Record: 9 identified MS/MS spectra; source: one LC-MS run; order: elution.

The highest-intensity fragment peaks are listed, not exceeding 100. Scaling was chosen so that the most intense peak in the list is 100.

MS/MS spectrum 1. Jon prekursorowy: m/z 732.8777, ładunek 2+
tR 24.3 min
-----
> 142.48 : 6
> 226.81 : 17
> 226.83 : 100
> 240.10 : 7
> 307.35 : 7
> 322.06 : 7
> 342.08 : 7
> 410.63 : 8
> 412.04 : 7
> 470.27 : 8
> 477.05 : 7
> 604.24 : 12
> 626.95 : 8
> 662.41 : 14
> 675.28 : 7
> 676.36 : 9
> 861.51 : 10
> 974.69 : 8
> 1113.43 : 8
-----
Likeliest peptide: [+42.0106]-ADTHHAQGPGK[+304.2071]
Conf.: 90%
Fragment matches:
662.41	y4
604.24	b5
861.51	y6
676.36	y10^2
675.28	b6

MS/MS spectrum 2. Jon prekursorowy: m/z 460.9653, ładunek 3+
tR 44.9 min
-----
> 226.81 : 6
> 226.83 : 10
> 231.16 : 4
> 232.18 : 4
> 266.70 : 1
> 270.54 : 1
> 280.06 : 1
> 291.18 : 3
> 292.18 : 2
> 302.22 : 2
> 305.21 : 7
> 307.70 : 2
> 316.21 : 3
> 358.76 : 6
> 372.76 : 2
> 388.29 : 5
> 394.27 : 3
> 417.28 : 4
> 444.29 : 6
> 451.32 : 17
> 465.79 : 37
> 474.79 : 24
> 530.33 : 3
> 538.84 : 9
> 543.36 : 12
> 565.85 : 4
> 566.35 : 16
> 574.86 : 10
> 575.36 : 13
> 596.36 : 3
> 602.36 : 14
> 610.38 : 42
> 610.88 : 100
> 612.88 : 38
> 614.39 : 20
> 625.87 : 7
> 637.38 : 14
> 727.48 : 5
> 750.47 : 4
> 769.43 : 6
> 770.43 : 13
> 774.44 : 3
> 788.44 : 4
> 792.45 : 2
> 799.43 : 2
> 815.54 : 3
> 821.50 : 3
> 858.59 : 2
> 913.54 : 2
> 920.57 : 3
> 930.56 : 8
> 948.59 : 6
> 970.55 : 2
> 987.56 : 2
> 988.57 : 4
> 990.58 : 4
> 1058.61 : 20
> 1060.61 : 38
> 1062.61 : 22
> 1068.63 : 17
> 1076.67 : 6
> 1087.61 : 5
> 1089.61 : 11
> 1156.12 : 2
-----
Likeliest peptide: [+304.2071]-RVALADK[+304.2071]
Conf.: 99%
Fragment matches:
465.79	b6^2
614.39	b3-NH3
451.32	y1
566.35	y2
637.38	y3
543.36	b2-NH3
930.56	b6
305.21	cleaved tag
727.48	b4-NH3
231.16	b1^2
750.47	y4
815.54	b5
920.57	y6
316.21	b3^2
821.50	y5
307.70	b3-NH3^2
913.54	b6-NH3
372.76	b4^2

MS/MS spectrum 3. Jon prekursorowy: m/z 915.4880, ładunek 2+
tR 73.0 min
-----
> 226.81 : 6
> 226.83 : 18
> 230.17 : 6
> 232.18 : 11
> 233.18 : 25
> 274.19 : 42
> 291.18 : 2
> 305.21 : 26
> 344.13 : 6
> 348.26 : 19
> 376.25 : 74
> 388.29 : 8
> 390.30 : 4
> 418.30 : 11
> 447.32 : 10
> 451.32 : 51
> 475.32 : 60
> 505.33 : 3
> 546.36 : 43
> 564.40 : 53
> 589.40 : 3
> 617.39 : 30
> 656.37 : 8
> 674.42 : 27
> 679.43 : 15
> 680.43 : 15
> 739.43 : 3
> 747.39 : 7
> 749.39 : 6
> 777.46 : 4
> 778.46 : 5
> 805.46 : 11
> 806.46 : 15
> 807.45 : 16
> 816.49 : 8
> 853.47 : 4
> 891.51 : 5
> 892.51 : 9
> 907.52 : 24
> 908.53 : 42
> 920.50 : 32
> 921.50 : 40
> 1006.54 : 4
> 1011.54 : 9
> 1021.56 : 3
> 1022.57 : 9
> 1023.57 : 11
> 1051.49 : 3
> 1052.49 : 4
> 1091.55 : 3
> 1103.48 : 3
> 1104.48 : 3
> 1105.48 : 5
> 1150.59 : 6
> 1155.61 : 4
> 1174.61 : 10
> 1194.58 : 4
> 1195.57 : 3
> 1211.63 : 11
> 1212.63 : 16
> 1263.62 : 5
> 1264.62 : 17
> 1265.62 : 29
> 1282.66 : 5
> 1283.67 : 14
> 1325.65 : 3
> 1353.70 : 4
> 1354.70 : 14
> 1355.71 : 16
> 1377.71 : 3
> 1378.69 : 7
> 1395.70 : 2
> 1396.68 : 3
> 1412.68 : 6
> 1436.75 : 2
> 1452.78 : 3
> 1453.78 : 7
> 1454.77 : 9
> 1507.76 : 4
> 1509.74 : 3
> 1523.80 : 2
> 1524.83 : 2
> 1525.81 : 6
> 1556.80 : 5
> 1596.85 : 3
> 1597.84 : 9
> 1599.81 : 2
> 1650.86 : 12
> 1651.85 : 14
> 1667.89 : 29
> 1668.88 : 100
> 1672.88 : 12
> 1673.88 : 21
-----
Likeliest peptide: [+304.2071]-LSSFNSAYPGIDVR
Conf.: 90%
Fragment matches:
274.19	y2
305.21	cleaved tag
418.30	b1
1174.61	b8
1011.54	b7
656.37	y6
1412.68	y13
1556.80	b12
853.47	b5
390.30	a1
739.43	b4
1325.65	y12
505.33	b2
1091.55	y10

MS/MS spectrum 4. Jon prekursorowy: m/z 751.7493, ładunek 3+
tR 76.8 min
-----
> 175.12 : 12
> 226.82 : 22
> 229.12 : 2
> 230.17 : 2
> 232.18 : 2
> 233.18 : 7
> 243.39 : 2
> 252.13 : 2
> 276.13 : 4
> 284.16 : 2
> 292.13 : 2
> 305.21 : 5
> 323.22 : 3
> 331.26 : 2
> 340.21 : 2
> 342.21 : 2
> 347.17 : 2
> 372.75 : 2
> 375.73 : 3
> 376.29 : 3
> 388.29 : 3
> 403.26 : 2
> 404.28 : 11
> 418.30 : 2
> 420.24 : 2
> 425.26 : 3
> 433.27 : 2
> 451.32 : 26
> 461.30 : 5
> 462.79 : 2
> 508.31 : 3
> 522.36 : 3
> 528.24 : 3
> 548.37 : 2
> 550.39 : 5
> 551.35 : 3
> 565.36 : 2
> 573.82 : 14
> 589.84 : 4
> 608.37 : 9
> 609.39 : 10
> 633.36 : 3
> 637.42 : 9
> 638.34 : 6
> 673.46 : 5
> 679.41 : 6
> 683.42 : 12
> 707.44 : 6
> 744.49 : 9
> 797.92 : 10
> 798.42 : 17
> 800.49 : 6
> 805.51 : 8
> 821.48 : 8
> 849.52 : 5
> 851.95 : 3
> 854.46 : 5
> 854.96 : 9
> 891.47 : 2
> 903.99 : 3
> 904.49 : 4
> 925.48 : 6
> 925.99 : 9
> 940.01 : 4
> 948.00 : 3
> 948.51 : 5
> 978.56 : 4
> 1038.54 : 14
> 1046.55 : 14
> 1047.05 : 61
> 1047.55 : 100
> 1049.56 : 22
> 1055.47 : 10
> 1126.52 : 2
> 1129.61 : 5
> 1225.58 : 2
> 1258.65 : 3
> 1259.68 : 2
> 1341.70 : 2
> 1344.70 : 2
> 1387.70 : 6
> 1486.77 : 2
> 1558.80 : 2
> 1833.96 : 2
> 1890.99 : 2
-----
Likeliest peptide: [+304.2071]-VFQAVEESGYRPNLLAR
Conf.: 99%
Fragment matches:
573.82	y10^2
175.12	y1
683.42	y6
404.28	b1
925.99	y16^2 isotope
638.34	y11^2
925.48	y16^2
679.41	b3
1387.70	y12-NH3
948.51	b14^2 isotope
305.21	cleaved tag
849.52	b5
1129.61	y10-NH3
978.56	b6
551.35	b2
1258.65	y11-NH3
376.29	a1
851.95	y15^2
948.00	b14^2
891.47	b13^2
1486.77	y13-NH3
342.21	y6^2

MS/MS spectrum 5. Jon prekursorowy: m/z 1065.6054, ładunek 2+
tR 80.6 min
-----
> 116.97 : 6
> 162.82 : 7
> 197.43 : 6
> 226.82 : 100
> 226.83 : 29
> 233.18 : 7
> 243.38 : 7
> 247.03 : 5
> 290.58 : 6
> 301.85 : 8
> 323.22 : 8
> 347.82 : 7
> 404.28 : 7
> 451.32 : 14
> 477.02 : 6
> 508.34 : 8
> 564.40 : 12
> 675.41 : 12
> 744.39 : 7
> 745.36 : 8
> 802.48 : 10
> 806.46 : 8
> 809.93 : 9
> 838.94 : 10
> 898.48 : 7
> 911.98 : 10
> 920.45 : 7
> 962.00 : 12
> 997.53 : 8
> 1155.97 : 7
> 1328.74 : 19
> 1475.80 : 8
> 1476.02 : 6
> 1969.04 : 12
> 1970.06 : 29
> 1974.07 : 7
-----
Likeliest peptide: [+304.2071]-VDFDK[+304.2071]DFFGK[+304.2071]
Conf.: 99%
Fragment matches:
1328.74	b6
451.32	y1
675.41	y6^2
802.48	y4
508.34	y2
806.46	y8^2
1475.80	b7
404.28	b1

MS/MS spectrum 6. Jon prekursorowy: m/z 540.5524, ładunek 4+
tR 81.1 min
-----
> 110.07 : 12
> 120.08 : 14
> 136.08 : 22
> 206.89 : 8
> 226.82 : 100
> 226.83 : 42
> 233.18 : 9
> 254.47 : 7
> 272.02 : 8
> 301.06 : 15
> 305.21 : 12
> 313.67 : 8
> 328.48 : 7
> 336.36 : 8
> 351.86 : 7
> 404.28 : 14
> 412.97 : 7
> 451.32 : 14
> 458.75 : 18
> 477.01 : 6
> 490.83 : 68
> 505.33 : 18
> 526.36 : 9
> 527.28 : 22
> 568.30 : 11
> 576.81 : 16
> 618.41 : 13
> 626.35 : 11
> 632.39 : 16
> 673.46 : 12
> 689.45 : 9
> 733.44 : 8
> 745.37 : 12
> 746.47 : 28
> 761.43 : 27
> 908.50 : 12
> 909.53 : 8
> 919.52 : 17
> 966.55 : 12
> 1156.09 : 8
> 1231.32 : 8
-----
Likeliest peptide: [+304.2071]-VLDEFVVHTLGENARR
Conf.: 90%
Fragment matches:
761.43	b4
527.28	y9^2
458.75	y8^2
576.81	y10^2
632.39	b3
120.08	imm F
404.28	b1
908.50	b5
305.21	cleaved tag
110.07	imm H
626.35	y11^2
568.30	y10-NH3^2
733.44	a4
351.86	y9^3

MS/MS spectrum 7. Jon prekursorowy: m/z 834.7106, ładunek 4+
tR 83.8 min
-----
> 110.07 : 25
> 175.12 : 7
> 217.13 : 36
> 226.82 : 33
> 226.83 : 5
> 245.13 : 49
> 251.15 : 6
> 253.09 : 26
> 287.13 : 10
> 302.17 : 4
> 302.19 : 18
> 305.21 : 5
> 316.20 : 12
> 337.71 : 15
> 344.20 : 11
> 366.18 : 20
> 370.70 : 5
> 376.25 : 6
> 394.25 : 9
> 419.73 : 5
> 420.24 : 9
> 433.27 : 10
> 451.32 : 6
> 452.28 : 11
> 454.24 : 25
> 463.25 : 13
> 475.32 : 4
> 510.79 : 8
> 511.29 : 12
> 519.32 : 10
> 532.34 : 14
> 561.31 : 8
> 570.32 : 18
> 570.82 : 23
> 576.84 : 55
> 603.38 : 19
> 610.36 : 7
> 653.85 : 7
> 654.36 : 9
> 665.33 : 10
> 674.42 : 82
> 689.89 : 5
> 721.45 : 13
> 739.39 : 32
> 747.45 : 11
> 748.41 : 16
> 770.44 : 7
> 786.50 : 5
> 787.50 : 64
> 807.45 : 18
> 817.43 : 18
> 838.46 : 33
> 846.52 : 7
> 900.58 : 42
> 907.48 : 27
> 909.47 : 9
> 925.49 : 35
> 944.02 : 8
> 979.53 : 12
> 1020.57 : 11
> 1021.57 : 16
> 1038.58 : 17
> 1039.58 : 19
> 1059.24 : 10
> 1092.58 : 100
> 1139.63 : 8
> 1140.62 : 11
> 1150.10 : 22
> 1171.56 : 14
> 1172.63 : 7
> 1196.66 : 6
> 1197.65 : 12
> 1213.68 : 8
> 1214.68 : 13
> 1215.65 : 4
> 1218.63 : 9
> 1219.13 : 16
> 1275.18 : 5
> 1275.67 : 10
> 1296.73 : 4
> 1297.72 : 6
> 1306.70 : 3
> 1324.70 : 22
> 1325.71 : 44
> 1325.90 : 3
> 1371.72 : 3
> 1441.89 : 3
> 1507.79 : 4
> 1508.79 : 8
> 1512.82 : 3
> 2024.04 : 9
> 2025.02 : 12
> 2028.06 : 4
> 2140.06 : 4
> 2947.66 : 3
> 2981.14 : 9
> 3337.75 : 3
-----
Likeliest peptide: [+304.2071]-QVAAILHDPEASENDK[+304.2071]YVALQFLR
Conf.: 99%
Fragment matches:
1092.58	y16^2
674.42	b4
787.50	b5
576.84	b8^2
900.58	b6
110.07	imm H
1150.10	y17^2
366.18	LHD internal
603.38	b3
1219.13	y18^2 isotope
532.34	b2
721.45	y9^2
979.53	y14^2
747.45	y6
433.27	b1
519.32	b7^2
1275.67	y19^2 isotope
1218.63	y18^2
944.02	y13^2
846.52	y7
770.44	y10-NH3^2
175.12	y1
1275.18	y19^2
305.21	cleaved tag
689.89	b10^2
1441.89	y9

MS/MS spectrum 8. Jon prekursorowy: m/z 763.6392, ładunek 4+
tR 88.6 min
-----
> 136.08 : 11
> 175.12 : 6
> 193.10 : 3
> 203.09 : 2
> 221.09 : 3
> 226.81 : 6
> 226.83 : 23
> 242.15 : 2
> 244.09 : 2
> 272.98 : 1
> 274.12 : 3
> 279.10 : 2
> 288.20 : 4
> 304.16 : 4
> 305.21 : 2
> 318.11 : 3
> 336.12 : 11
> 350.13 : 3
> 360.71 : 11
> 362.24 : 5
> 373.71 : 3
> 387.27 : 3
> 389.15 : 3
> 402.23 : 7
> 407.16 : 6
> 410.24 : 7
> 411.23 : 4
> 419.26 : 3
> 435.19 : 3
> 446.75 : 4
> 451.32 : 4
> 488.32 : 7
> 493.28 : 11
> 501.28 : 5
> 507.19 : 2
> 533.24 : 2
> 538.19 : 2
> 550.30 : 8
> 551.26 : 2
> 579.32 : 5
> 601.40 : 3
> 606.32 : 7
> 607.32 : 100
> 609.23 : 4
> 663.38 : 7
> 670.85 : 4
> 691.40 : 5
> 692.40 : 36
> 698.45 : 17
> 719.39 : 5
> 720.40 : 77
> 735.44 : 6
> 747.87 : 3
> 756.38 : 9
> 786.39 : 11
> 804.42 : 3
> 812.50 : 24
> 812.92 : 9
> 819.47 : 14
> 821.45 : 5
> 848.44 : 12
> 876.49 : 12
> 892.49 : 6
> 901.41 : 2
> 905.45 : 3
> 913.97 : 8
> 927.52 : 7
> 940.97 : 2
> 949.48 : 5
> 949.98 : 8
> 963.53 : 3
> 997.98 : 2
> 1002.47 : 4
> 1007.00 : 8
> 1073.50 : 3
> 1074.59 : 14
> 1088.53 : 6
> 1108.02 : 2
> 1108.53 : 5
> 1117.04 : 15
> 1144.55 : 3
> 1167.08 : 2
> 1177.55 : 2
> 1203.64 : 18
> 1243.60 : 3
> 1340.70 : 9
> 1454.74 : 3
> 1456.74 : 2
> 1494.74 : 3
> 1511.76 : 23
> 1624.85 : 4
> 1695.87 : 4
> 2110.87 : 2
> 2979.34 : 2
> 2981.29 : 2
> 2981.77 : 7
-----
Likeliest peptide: [+304.2071]-GMNLVGYDAMAIGNHEFDNPLTVLR
Conf.: 99%
Fragment matches:
607.32	b3
720.40	b4
812.50	y7
1511.76	y13
1203.64	y10
698.45	y6
1117.04	y20^2
819.47	b5
1074.59	y9
876.49	b6
848.44	y15^2
336.12	GYD internal
493.28	b2
136.08	imm Y
812.92	y14^2
756.38	y13^2
1340.70	y11
913.97	y16^2
949.98	y17^2 isotope
1007.00	y18^2
927.52	y8
488.32	y4
175.12	y1
1088.53	y19^2
407.16	GYDA internal
949.48	y17^2
362.24	b1
579.32	a3
1108.53	y20-NH3^2
670.85	y11^2
1624.85	y14
288.20	y2
1695.87	y15
193.10	GY-CO internal
747.87	y13-NH3^2
1494.74	y13-NH3
389.15	DAMA internal
804.42	y14-NH3^2
350.13	YDA internal
387.27	y3
274.12	AMA internal
221.09	GY internal
905.45	y16-NH3^2
318.11	DAM internal
1454.74	y12
435.19	VGYD internal
601.40	y5
305.21	cleaved tag
1108.02	y20-H2O^2
279.10	YD internal
203.09	AM internal
940.97	y17-NH3^2
997.98	y18-H2O^2
1177.55	b19^2
242.15	AIG internal

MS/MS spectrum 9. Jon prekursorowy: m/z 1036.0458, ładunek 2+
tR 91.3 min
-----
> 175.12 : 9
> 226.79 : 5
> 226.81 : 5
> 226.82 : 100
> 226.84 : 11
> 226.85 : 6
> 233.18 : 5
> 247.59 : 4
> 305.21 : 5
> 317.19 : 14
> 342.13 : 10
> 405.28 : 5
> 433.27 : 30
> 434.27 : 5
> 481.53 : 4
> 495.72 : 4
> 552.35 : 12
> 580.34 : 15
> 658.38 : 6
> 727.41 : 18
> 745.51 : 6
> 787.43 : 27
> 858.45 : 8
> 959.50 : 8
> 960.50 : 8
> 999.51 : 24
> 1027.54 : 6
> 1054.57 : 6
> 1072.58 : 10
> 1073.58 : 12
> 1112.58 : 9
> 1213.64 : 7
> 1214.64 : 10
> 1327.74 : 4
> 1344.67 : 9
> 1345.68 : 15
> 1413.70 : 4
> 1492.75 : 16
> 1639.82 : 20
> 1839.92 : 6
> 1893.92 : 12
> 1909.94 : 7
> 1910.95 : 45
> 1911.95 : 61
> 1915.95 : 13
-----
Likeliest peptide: [+304.2071]-QFFMTLPDELVEAAR
Conf.: 99%
Fragment matches:
433.27	b1
787.43	y7
999.51	y9
727.41	b3
580.34	b2
317.19	y3
1073.58	b6 isotope
552.35	a2
1072.58	b6
342.13	PDE internal
1344.67	y12
1112.58	y10
175.12	y1
960.50	b5 isotope
959.50	b5
858.45	b4
1213.64	y11
658.38	y6
1054.57	b6-H2O
1027.54	precursor-NH3^2
405.28	a1
305.21	cleaved tag
1413.70	b9

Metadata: Proteolysis was carried out with trypsin. The mass spectrometer used for acquisition was Orbitrap Fusion Lumos.